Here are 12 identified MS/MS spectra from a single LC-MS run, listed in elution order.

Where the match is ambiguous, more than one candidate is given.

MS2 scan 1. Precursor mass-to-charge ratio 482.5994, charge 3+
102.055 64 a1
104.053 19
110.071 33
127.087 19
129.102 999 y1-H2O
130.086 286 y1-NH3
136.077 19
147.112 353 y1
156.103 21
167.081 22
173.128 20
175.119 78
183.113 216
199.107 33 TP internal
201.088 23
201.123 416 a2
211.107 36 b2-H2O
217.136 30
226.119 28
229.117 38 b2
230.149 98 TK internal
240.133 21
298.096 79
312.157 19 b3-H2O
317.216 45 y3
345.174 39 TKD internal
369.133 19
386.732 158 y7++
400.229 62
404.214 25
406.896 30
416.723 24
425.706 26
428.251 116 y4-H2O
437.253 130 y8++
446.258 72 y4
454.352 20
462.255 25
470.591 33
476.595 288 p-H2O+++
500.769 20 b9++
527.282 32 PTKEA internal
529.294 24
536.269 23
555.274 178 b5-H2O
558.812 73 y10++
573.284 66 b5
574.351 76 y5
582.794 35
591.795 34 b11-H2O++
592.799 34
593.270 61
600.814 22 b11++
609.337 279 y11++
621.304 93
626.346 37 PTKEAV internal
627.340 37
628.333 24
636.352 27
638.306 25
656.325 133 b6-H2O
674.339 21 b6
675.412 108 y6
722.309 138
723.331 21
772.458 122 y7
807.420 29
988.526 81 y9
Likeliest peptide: EVTKDTPTKEAVK [0.99]
Molecular formula: C62H108N16O23; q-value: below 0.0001; Measured neutral mass: 1444.776 Da

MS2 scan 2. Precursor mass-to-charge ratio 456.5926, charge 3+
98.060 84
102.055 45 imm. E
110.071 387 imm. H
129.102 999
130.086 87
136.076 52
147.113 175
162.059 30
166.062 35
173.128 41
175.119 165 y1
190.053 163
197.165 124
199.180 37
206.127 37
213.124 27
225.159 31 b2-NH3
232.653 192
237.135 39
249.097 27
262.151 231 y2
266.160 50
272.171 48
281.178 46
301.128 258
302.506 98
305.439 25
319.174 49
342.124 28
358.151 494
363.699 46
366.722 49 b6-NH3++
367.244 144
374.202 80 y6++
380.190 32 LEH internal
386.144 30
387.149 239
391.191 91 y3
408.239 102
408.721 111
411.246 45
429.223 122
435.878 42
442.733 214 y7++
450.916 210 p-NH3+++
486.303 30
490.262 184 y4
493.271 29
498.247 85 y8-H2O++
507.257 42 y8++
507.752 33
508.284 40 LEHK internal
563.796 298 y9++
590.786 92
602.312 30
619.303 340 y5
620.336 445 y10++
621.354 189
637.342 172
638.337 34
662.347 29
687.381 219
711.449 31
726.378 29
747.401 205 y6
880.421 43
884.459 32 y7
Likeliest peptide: KLLEHKEVESR [0.99]
Molecular formula: C59H102N18O19; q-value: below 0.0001; Measured neutral mass: 1366.756 Da

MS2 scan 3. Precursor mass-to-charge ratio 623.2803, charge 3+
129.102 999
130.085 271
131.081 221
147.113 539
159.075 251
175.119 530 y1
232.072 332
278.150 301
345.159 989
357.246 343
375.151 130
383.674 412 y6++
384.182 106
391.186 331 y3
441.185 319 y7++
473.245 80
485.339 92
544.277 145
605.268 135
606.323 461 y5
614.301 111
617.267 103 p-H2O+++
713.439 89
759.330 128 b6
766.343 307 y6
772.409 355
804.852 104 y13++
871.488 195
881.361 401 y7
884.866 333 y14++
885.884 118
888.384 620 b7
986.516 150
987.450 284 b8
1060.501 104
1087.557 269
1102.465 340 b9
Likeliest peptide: VC[+57.0215]ERVDEVDC[+57.0215]SKSER [0.99]
Molecular formula: C72H122N24O30S2; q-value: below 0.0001; Measured neutral mass: 1866.819 Da

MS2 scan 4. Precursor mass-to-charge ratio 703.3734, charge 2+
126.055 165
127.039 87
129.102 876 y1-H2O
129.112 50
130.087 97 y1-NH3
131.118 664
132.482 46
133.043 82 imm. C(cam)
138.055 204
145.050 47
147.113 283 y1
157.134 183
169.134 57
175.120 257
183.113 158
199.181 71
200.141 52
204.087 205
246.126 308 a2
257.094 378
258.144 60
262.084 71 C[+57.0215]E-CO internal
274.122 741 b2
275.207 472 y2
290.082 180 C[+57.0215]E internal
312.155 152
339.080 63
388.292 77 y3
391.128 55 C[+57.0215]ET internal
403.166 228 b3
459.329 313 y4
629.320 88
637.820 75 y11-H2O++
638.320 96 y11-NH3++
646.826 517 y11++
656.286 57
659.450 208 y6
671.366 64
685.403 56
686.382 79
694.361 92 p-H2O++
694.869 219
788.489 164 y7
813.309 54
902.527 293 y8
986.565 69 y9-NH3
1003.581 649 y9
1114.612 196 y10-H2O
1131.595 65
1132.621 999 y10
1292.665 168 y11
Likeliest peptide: LC[+57.0215]ETNETVAIKK [0.99]
Molecular formula: C59H104N16O21S; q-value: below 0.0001; Measured neutral mass: 1404.732 Da

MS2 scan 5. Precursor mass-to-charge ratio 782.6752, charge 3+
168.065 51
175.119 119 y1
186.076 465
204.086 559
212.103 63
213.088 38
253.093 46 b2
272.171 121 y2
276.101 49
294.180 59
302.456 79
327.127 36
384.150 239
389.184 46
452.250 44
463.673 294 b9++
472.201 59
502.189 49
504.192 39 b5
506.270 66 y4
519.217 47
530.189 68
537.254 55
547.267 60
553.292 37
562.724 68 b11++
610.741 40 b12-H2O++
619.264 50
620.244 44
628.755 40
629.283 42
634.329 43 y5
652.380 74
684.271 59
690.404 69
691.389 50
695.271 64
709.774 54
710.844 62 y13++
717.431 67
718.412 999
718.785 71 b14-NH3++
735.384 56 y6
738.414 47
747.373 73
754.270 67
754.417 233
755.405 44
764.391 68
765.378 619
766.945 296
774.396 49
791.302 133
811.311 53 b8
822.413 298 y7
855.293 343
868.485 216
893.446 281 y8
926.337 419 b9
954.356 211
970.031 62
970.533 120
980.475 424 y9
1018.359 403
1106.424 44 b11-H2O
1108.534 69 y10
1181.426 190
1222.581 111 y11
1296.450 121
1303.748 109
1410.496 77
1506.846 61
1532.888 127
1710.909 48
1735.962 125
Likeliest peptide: HDGGHSGYDPTNQSASTQSFPR [0.99]
Molecular formula: C97H140N32O37; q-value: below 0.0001; Measured neutral mass: 2345.004 Da
Likely also present: GPNDYYC[+57.0215]DEM[+15.9949]ER/2 at m/z 782.79, with b4 384.15, y6 855.29, y7 1018.36, y8 1181.43, y9 1296.45, y10 1410.50

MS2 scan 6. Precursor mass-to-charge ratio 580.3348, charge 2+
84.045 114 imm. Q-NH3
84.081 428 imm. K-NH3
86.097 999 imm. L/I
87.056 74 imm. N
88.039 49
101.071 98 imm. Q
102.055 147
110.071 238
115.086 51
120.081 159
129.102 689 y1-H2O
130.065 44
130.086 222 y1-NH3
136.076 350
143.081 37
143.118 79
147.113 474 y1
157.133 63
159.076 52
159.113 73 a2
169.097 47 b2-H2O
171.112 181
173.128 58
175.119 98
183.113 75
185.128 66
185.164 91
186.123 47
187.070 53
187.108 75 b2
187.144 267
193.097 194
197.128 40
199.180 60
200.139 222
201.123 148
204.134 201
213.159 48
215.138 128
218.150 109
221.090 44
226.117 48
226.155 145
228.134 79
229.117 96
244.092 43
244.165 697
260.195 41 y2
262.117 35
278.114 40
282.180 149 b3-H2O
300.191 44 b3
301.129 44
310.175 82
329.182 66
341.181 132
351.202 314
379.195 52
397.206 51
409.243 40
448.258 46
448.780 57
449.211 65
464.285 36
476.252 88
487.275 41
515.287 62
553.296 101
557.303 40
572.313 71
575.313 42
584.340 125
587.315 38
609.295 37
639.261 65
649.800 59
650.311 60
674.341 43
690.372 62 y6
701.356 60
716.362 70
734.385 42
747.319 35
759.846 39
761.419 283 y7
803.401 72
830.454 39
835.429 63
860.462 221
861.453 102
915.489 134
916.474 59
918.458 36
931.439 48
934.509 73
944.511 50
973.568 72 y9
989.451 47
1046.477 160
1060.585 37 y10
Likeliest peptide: VSIVAQNTSIK [0.85]
Molecular formula: C50H90N14O17; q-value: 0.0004; Measured neutral mass: 1158.655 Da
Likely also present: TLNFVPKDPK/2 at m/z 579.83, with b2 215.14, y2 244.17, b3 329.18, b4 476.25, y5 584.34, b8 915.49

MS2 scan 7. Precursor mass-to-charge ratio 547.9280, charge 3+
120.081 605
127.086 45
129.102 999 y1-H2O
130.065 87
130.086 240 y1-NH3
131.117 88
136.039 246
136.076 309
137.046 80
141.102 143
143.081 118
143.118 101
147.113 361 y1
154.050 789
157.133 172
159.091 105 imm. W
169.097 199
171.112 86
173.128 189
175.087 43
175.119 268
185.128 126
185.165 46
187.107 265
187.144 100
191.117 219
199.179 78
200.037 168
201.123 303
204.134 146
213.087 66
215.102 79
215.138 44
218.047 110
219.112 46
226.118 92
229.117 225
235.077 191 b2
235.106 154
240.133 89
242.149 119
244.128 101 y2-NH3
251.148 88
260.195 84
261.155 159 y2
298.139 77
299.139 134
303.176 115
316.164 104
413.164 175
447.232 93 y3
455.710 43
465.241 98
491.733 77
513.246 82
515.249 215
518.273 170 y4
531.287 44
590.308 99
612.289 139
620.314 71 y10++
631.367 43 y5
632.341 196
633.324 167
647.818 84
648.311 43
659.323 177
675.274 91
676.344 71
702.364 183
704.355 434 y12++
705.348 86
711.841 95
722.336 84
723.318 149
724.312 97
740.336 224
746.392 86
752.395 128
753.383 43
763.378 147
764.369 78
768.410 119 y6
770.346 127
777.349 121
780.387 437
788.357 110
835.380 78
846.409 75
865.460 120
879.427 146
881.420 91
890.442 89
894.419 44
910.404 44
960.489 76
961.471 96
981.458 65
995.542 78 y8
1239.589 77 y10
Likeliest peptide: SM[+15.9949]PAEDVQHIAWNK [0.99]
Molecular formula: C71H108N20O23S; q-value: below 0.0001; Measured neutral mass: 1640.762 Da

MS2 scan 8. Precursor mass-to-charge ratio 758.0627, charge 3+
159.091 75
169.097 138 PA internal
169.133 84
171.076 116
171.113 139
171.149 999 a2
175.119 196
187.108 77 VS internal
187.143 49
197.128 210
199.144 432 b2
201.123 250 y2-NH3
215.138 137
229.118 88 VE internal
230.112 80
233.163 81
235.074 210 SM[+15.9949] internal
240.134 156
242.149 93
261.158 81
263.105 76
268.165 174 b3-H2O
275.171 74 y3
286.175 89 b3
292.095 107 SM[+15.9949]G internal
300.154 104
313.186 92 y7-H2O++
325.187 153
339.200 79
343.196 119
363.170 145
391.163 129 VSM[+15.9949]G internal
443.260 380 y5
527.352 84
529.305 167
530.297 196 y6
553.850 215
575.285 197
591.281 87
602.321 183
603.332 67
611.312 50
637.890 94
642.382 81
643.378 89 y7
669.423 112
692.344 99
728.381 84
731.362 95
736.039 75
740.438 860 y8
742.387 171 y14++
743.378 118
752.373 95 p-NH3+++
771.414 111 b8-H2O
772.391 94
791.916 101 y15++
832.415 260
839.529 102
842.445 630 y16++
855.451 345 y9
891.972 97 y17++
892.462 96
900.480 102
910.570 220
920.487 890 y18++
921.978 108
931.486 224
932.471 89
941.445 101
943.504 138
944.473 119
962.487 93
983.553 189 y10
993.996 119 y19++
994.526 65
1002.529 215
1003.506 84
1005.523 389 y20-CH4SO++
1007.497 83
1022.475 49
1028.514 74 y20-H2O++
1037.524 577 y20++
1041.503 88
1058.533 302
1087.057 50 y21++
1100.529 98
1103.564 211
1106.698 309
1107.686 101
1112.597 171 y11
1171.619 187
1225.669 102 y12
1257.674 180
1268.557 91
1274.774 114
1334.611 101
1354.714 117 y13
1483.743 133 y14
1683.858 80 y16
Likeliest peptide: VVSM[+15.9949]GVTVEELEKDPLSPAGAK [0.99]
Molecular formula: C98H166N24O35S; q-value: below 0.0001; Measured neutral mass: 2271.166 Da
Likely also present: AVAPAPVAVAAAPAIVK/2 at m/z 758.47, with b2 171.11, b3 242.15, b4 339.20, y5 527.35, y9 839.53, y10 910.57, y12 1106.70, y14 1274.77

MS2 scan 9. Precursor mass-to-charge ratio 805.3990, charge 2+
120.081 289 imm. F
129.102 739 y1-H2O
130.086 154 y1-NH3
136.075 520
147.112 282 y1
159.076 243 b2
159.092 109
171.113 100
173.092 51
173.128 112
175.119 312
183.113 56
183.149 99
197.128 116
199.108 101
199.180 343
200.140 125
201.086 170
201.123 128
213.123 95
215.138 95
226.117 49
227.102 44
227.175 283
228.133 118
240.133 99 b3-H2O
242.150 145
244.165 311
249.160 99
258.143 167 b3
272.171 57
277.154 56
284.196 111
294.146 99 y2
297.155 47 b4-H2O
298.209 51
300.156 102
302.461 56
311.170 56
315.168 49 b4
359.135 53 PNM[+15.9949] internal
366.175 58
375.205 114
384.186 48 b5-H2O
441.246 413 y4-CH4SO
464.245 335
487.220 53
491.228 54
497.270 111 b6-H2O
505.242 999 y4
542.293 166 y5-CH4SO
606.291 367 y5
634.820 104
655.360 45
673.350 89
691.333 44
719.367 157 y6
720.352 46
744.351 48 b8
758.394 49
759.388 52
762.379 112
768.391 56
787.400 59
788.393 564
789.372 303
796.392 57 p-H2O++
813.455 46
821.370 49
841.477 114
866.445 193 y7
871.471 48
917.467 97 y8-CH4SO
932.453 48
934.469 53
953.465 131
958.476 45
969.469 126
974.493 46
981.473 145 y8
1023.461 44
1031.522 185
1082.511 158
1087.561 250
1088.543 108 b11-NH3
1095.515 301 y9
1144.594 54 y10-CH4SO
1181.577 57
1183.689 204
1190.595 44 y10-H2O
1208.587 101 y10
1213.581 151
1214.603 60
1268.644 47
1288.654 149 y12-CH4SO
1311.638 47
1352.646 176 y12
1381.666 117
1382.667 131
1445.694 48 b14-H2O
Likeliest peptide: TGVGSLNDFLTPNM[+15.9949]K [0.99]
Molecular formula: C69H112N18O24S; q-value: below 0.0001; Measured neutral mass: 1608.783 Da

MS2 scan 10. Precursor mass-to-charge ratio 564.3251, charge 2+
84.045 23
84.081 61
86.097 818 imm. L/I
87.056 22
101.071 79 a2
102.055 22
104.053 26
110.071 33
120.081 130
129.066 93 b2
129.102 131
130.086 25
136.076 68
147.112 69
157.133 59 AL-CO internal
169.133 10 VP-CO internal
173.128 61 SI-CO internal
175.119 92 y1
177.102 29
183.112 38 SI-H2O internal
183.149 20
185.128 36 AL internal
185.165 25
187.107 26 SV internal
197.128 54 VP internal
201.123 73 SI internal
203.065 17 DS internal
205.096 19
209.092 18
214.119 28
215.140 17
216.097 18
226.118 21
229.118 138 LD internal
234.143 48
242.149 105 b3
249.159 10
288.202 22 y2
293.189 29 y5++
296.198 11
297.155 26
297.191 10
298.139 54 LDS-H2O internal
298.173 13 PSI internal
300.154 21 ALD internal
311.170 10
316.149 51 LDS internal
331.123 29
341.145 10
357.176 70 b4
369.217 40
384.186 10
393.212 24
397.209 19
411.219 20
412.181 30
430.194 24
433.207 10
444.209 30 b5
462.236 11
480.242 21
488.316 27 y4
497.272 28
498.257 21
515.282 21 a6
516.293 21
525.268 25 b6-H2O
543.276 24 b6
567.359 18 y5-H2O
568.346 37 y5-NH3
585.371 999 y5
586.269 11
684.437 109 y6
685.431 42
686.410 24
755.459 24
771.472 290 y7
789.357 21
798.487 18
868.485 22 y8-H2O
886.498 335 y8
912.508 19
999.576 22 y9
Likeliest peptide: GALDSVPSILR [0.99]
Molecular formula: C49H86N14O16; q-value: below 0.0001; Measured neutral mass: 1126.636 Da

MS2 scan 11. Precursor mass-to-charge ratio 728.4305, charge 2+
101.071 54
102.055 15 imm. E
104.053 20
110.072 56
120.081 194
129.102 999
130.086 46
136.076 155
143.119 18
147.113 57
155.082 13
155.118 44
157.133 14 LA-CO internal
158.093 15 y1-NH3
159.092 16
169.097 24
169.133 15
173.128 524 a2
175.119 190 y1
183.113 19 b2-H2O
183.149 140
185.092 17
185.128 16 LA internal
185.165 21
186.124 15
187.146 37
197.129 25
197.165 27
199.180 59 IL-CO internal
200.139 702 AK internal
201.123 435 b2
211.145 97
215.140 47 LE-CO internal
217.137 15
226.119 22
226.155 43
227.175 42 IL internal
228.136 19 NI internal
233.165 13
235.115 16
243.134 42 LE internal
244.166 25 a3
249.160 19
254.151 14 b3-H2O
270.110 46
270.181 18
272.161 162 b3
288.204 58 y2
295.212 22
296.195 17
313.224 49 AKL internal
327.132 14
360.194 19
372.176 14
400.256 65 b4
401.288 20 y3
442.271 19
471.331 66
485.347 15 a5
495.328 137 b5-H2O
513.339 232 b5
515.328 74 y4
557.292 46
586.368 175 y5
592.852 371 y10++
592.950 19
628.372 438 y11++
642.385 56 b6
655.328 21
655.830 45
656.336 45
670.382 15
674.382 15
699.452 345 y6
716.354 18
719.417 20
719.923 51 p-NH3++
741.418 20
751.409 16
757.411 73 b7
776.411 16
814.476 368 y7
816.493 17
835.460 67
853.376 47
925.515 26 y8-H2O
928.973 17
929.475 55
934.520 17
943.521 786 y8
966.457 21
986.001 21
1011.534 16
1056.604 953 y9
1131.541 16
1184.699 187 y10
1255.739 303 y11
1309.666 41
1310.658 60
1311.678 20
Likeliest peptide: TVAKLEDLANILR [0.99]
Molecular formula: C64H114N18O20; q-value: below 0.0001; Measured neutral mass: 1454.846 Da

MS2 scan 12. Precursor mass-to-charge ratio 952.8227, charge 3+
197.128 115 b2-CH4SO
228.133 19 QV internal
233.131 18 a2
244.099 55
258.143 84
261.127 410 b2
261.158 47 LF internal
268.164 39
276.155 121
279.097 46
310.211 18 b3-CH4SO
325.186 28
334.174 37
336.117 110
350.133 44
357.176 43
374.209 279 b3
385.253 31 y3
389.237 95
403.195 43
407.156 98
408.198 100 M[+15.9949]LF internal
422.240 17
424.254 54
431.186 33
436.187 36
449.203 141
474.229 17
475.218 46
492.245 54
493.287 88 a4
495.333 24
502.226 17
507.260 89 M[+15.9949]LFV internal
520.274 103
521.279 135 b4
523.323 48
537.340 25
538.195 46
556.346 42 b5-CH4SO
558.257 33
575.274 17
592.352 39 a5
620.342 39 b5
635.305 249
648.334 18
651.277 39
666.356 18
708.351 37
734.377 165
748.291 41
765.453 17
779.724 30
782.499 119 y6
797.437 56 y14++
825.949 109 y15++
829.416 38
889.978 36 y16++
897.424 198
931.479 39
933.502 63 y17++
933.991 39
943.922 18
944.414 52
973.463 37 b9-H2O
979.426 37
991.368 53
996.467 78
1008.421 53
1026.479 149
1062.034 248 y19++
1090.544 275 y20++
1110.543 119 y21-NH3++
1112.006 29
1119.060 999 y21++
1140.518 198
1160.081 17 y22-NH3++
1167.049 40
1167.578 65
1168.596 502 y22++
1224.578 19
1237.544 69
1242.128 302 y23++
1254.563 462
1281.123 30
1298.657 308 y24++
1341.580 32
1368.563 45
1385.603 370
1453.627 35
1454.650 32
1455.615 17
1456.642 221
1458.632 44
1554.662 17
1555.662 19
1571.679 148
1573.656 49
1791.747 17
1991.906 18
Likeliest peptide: IM[+15.9949]LFVGGPC[+57.0215]SQGPGQVVTDDLRQPIR [0.90]
Molecular formula: C123H202N36O38S2; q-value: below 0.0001; Measured neutral mass: 2855.446 Da

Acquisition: Taxon: Nasonia vitripennis. Proteins were digested with trypsin. Mass spectrometer used: Q Exactive HF.